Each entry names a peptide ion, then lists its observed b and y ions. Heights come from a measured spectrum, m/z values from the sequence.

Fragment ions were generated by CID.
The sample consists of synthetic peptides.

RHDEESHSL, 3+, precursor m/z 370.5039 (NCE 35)
110.071	55	immonium H
132.102	166	y1
147.587	55	b2²⁺
178.600	28	y3²⁺
205.101	222	b3²⁺
219.134	222	y2
222.116	111	y4²⁺
269.622	361	b4²⁺
286.637	83	y5²⁺
294.167	194	b2
334.143	250	b5²⁺
356.193	999	y3
409.194	111	b3
443.225	111	y4
446.189	250	b7²⁺
477.202	111	y8²⁺
489.705	305	b8²⁺
538.237	28	b4
572.267	166	y5
667.279	55	b5
701.310	28	y6
754.311	55	b6

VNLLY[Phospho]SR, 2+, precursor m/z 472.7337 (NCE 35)
175.119	20	y1
214.119	699	b2
262.151	110	y2
309.636	40	y4²⁺
327.203	500	b3
366.178	200	y5²⁺
423.199	290	y6²⁺
440.287	270	b4
505.181	939	y3
618.265	999	y4
683.316	50	b5
731.349	979	y5
845.392	70	y6

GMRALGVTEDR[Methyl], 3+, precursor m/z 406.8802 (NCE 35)
173.089	40	b3²⁺
189.069	70	b2
208.607	20	b4²⁺
217.106	10	y3²⁺
265.149	70	b5²⁺
267.630	959	y4²⁺
293.660	10	b6²⁺
304.162	190	y2
317.164	110	y5²⁺
343.194	739	b7²⁺
345.170	60	b3
393.718	430	b8²⁺
416.207	30	b4
433.204	430	y3
437.735	10	y8²⁺
458.239	70	b9²⁺
515.753	60	b10²⁺
529.292	140	b5
534.252	999	y4
586.313	150	b6
685.381	400	b7
690.342	40	y6
786.429	10	b8

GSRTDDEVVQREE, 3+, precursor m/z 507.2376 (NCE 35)
148.060	42	y1
201.608	21	b4²⁺
259.122	85	b5²⁺
277.103	64	y2
281.135	85	y4²⁺
301.162	21	b3
316.635	21	b6²⁺
330.669	383	y5²⁺
380.203	149	y6²⁺
381.157	106	b7²⁺
430.691	638	b8²⁺
433.204	319	y3
480.225	999	b9²⁺
517.237	21	b5
544.254	361	b10²⁺
559.752	42	y9²⁺
561.263	850	y4
610.276	42	y10²⁺
622.305	425	b11²⁺
632.263	128	b6
660.331	701	y5
686.826	701	b12²⁺
688.326	64	y11²⁺
759.400	42	y6
761.306	213	b7
860.374	425	b8
959.443	42	b9

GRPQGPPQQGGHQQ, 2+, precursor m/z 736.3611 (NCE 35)
214.130	50	b2
275.135	60	y2
311.183	40	b3
409.717	20	b8²⁺
412.194	20	y3
469.215	20	y4
496.263	150	b5
526.237	140	y5
599.297	340	b12²⁺
629.800	70	y12²⁺
654.295	200	y6
663.327	999	b13²⁺
690.368	30	b7
707.850	90	y13²⁺
782.354	60	y7
818.427	100	b8
946.485	80	b9
976.460	120	y9
1003.507	60	b10
1033.481	90	y10
1060.528	150	b11
1197.587	390	b12
1258.592	519	y12

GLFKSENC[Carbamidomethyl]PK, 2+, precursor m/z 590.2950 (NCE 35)
244.166	90	y2
267.158	30	b5²⁺
318.181	40	b3
404.196	110	y3
431.708	120	y7²⁺
446.276	20	b4
468.716	30	b8²⁺
505.242	999	y8²⁺
517.242	20	b9²⁺
518.239	20	y4
533.308	769	b5
561.784	370	y9²⁺
647.282	50	y5
662.351	130	b6
776.394	70	b7
862.409	210	y7
936.424	170	b8
1009.477	70	y8
1033.477	70	b9

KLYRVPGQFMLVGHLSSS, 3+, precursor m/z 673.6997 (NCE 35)
242.186	20	b2
280.114	30	y3
294.143	20	y6²⁺
379.240	20	b6²⁺
393.198	30	y4
400.219	20	y8²⁺
405.250	10	b3
407.750	40	b7²⁺
465.739	20	y9²⁺
471.780	130	b8²⁺
530.257	60	y5
539.273	40	y10²⁺
545.314	170	b9²⁺
561.351	100	b4
587.278	260	y6
603.303	360	y11²⁺
610.834	330	b10²⁺
631.814	40	y12²⁺
660.419	120	b5
667.376	10	b11²⁺
680.340	30	y13²⁺
686.347	210	y7
716.910	350	b12²⁺
729.874	20	y14²⁺
745.421	230	b13²⁺
757.472	10	b6
799.431	310	y8
807.925	60	y15²⁺
814.493	559	b7
870.493	430	b15²⁺
889.456	460	y16²⁺
914.009	350	b16²⁺
930.471	160	y9
942.552	90	b8
945.998	999	y17²⁺
957.525	200	b17²⁺
1077.540	70	y10
1089.620	30	b9
1205.598	20	y11
1220.661	20	b10
1359.673	10	y13